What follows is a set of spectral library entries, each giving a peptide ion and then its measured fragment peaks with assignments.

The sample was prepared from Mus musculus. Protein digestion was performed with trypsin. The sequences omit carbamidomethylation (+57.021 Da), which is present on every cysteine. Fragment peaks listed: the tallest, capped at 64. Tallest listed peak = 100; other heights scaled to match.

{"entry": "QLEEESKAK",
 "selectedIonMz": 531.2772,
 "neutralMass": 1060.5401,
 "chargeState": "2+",
 "m_z": [101.072,102.055,110.072,121.201,129.066,129.102,130.087,141.066,147.113,175.121,196.144,197.129,200.139,213.310,214.155,216.134,218.149,224.140,225.124,241.082,242.150,259.092,302.168,326.169,337.178,346.243,353.183,354.166,371.190,392.695,401.700,409.911,410.707,433.278,440.215,449.223,467.248,482.227,513.267,513.760,516.643,522.272,522.766,544.307,562.317,611.267,656.276,673.347,674.300,680.292,691.361,715.329,784.380,802.401,820.406,826.402,879.418,915.424,933.485],
 "I": [3,19,2,2,5,31,11,3,16,2,16,39,2,2,29,9,15,12,14,5,9,10,4,2,4,4,2,7,3,6,17,2,3,21,4,7,2,3,7,8,2,100,47,4,17,4,5,7,3,2,23,2,4,11,43,5,6,3,7],
 "ann": ["a1","immonium E","","","","y1-H2O","y1-NH3","","y1","","","","y2-H2O","","a2","int SK","y2","b2-H2O","b2-NH3","int EE-H2O","b2","int EE","","","y6-H2O^2","y3","b3-H2O","b3-NH3","b3","","y7-H2O^2","","y7^2","y4","","b8-H2O^2","y8^2","b4-H2O","","","","precursor-H2O^2","precursor-NH3^2","y5-H2O","y5","b5-H2O","","y6-H2O","","","y6","","","y7-H2O","y7","b7-H2O","","","y8"]}
Conf.: near certain

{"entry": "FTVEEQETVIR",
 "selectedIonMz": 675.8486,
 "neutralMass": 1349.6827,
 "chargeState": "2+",
 "m_z": [101.071,102.055,110.072,120.081,129.102,136.076,147.113,157.133,158.092,159.091,173.128,175.119,176.107,183.112,185.128,186.090,193.096,201.123,219.115,221.128,226.119,229.118,231.113,249.123,259.092,288.202,330.181,358.158,369.139,376.153,387.271,464.255,477.232,484.249,488.318,575.313,603.822,612.409,617.360,622.261,658.330,666.849,704.365,728.392,735.345,742.384,745.419,819.381,835.438,856.453,857.440,874.462,876.405,898.400,967.492,975.473,985.495,986.479,1003.504,1054.532,1102.572,1155.557,1203.625,1213.604],
 "I": [5,5,6,51,12,12,6,4,4,4,18,34,34,4,6,4,4,29,5,43,5,19,50,30,4,18,26,4,5,9,10,4,4,5,19,5,5,11,25,5,4,5,5,6,4,14,45,4,5,8,4,62,22,7,15,13,12,4,100,5,71,7,10,4],
 "ann": ["immonium Q","immonium E","","immonium F","","","","","y1-NH3","","int TV-CO","y1","","int TV-H2O","","","","int TV","","a2","","","b2-H2O","b2","int EE","y2","b3-H2O","int VEE","","","y3","","b4","","y4","","","","y5","","","precursor-H2O^2","","y6-NH3","","","y6","","","y7-H2O","y7-NH3","y7","","","","","y8-H2O","y8-NH3","y8","","y9","","y10",""]}
Conf.: near certain

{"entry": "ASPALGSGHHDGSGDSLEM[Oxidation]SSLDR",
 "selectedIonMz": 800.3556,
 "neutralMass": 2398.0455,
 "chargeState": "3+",
 "m_z": [110.072,129.102,131.081,141.102,159.077,169.097,175.119,185.092,238.118,256.129,282.180,299.171,327.166,436.702,440.247,490.259,577.296,591.226,594.754,620.309,629.265,638.269,660.334,686.308,717.297,720.355,724.329,726.333,741.664,741.987,747.667,759.332,789.374,791.365,811.338,853.370,872.396,876.371,879.869,907.327,908.878,919.898,939.402,948.408,951.891,966.453,971.400,980.410,989.478,996.439,1004.953,1027.943,1036.950,1040.468,1053.484,1072.470,1088.994,1120.993,1161.530,1225.525,1305.578,1369.588,1420.611,1484.610],
 "I": [19,10,30,62,31,100,58,10,26,26,27,10,38,12,11,15,32,10,25,14,22,30,25,10,10,56,40,27,28,19,92,17,23,10,23,39,13,11,11,11,12,10,15,48,21,15,26,98,19,10,44,16,85,24,27,53,32,41,10,10,9,17,10,14],
 "ann": ["immonium H","","a2","int PA-CO","b2","int PA","y1","int SP","b3-H2O","b3","int PAL","a4","b4","","b5","y4","y5","","","","","","y6-CH4SO","","b16^2","","y6","","","","y22^3","","y7-CH4SO","","y15^2","y7","","","y16^2","","","y18-CH4SO^2","","y19-CH4SO^2","y18^2","y8","y19-H2O^2","y19^2","","","y20-CH4SO^2","y20-H2O^2","y20^2","y21-CH4SO^2","y9","y21^2","y22-CH4SO^2","y22^2","y11-CH4SO","y11","","y13","y14-CH4SO","y14"]}
Conf.: near certain

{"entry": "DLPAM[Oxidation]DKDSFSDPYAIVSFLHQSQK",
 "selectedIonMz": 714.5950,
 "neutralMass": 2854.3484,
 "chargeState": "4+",
 "m_z": [110.072,116.071,120.081,129.102,130.087,136.076,141.102,147.113,159.091,169.097,175.120,183.113,185.129,185.165,199.180,201.123,207.113,213.159,227.175,229.118,233.128,235.108,261.124,332.160,362.202,428.287,440.696,445.244,487.757,490.262,499.328,506.608,506.942,537.291,546.717,555.723,593.832,627.320,629.352,657.816,658.071,685.776,691.399,707.400,710.885,711.384,721.299,728.396,740.408,759.408,777.842,804.492,876.753,887.473,958.513,966.501,974.504,976.533,1046.441,1065.473,1073.572,1110.444,1186.656,1257.703],
 "I": [6,6,27,25,6,24,13,12,9,8,6,5,5,11,8,100,5,7,6,16,13,6,10,15,6,8,6,7,5,8,5,11,12,8,5,14,5,18,11,8,6,6,5,5,4,6,16,10,9,18,5,6,5,11,5,10,33,6,5,6,22,10,10,7],
 "ann": ["immonium H","","immonium F","y1-H2O","y1-NH3","immonium Y","int PA-CO","y1","","int PA","","","int AI","int IV-CO","","a2","int SF-CO","int IV","","b2","int PY-CO","int SF","int PY","int PYA","y3","","","int PYAI","y8^2","y4","","y13^3","y13^3 13C","y9^2","","","y10^2","y5","y11^2","","","","","","y12^2","y12^2 13C","","","y6","y13^2","","","","y7","","","y8","","","","y9","","y10","y11"]}
Conf.: near certain